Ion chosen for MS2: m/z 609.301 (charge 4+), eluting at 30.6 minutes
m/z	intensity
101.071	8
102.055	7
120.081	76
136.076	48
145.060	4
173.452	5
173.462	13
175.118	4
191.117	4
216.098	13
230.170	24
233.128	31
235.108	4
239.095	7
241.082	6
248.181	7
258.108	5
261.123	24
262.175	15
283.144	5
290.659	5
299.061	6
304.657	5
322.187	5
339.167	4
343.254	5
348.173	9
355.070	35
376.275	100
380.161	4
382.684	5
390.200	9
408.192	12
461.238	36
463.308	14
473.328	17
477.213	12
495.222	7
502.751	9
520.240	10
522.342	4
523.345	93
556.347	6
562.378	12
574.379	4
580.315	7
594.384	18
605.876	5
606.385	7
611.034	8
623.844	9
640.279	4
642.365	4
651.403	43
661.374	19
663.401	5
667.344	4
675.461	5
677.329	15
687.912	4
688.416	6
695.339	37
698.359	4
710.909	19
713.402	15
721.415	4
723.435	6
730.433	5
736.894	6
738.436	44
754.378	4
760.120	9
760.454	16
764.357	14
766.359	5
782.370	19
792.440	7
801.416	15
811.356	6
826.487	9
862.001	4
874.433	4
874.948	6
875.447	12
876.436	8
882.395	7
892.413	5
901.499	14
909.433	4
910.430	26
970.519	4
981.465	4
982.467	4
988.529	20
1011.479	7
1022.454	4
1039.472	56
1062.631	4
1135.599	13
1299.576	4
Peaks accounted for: 376.275 (y_1) | 523.345 (y_2) | 262.175 (y_2++) | 594.384 (y_3) | 651.403 (y_4) | 738.436 (y_5) | 901.499 (y_6) | 988.529 (y_7) | 1135.599 (y_8) | 698.359 (y_10++) | 390.200 (b_1) | 461.238 (b_2) | 695.339 (b_4) | 782.370 (b_5) | 910.430 (b_6) | 1039.472 (b_7) | 721.415 (y_5-NH3) | 970.519 (y_7-H2O) | 677.329 (b_4-H2O) | 764.357 (b_5-H2O) | 892.413 (b_6-H2O) | 1022.454 (b_7-NH3) | 580.315 (a_3) | 667.344 (a_4) | 754.378 (a_5) | 1011.479 (a_7) | 145.060 (internal-SG) | 216.098 (internal-SQ) | 233.128 (internal-PY-CO) | 235.108 (internal-FS) | 258.108 (internal-QE) | 261.123 (internal-PY) | 408.192 (internal-PYF) | 495.222 (internal-PYFS) | 101.071 (immonium Q) | 102.055 (immonium E) | 120.081 (immonium F) | 136.076 (immonium Y) | 230.170 (intact tag)
Top hit: [TMT6plex]-C[Carbamidomethyl]AFSSQEPYFSYSGAFK[TMT6plex]
Confidence: 0.99
Not ruled out: none found
PTMs: a TMT 6/10/11-plex tag on the N-terminus, carbamidomethylation on C1 and a TMT 6/10/11-plex tag on K17 | Explained intensity: 65% | Protein match: Lactotransferrin (LTF, P02788) | Protein's organism: Homo sapiens | Neutral mass: 2433.175 Da

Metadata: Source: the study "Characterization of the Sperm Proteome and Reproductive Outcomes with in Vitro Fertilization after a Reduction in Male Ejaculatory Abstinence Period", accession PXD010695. Taxon: Homo sapiens. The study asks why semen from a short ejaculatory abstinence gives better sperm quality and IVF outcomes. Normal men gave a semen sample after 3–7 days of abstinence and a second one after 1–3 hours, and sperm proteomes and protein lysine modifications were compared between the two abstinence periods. Conditions of this sample: material: sperm from semen; clinical group: normal. Digestion of the proteins employed trypsin. The measurements used Orbitrap Fusion as the mass spectrometer and HCD for fragmentation.